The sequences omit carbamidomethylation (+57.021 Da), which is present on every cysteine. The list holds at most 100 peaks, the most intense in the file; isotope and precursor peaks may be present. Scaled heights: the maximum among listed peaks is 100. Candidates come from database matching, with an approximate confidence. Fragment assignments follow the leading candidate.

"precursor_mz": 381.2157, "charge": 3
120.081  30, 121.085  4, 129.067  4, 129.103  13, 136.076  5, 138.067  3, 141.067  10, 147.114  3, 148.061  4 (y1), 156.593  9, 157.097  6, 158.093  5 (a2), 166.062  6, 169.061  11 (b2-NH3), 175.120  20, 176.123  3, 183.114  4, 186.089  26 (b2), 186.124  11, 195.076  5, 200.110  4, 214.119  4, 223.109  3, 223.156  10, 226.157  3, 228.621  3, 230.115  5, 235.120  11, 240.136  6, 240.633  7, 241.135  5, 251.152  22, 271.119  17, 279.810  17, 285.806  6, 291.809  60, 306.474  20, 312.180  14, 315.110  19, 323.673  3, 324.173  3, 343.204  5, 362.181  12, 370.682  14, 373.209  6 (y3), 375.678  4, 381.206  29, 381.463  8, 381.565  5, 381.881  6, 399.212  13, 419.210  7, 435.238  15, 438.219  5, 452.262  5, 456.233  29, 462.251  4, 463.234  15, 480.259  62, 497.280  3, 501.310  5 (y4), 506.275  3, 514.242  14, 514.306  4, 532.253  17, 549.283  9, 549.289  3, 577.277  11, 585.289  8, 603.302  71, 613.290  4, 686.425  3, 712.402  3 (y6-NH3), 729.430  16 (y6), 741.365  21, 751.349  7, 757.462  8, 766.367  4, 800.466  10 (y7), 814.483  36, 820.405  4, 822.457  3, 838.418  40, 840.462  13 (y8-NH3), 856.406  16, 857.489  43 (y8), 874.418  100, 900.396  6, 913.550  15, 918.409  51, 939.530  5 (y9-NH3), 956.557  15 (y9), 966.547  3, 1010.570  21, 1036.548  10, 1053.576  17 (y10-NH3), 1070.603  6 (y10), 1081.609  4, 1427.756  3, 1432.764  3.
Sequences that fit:
- ANVGAGK[Carbamyl]KPKE (highly likely)
Modifications: carbamylation on K7
Chemical formula: C48H84N16O16
Precursor mass error: +0.1 ppm
Share of listed intensity explained: 14%
Backbone bonds with an ion: 8 of 10
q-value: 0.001
Protein match: Small ribosomal subunit protein eS24 (RPS24, P62847)
Location: 123-133
Protein's organism: Homo sapiens
Stretches of unproven order: G6-K7, P9-K10

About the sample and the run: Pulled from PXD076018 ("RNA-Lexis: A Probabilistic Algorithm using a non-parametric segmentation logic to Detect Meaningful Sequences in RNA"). The biological source of the sample is Homo sapiens. Digestion protease: trypsin. The data come from Orbitrap Exploris 480. Peaks come from MaxQuant's processed lists, in which most multiply charged fragments are given as 1+.